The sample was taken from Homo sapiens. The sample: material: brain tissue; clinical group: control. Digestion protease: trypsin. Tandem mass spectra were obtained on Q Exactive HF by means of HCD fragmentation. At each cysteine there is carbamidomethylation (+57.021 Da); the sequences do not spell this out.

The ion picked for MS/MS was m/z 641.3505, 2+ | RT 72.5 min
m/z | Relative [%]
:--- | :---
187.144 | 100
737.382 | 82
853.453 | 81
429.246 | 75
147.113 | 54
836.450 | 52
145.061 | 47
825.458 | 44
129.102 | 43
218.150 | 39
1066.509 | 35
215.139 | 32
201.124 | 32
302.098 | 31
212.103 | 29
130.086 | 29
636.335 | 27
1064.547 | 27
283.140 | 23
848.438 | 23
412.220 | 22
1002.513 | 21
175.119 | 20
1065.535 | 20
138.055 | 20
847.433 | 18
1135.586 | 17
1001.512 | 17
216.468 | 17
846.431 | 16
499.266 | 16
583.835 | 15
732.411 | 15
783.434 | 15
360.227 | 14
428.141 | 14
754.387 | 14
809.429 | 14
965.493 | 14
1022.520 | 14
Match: DINRPGTVPNAK
Estimated confidence: 0.99
Molecular formula: C54H92N18O18 | Share of listed intensity explained: 44% | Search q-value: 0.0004 | Source protein: Protein NDRG4 (NDRG4, Q9ULP0) | Observed mass: 1280.686 Da | Order taken from the database: I2-R4, P5-T7, P9-N10
Explained peaks: y1-H2O = 129.102, y1-NH3 = 130.086, y1 = 147.113, a2 = 201.124, y2 = 218.150, int. PNA = 283.140, y4-NH3 = 412.220, y4 = 429.246, b4 = 499.266, y11++ = 583.835, b7 = 754.387, y8 = 783.434, a8 = 825.458, b8 = 853.453, b10 = 1064.547, b11 = 1135.586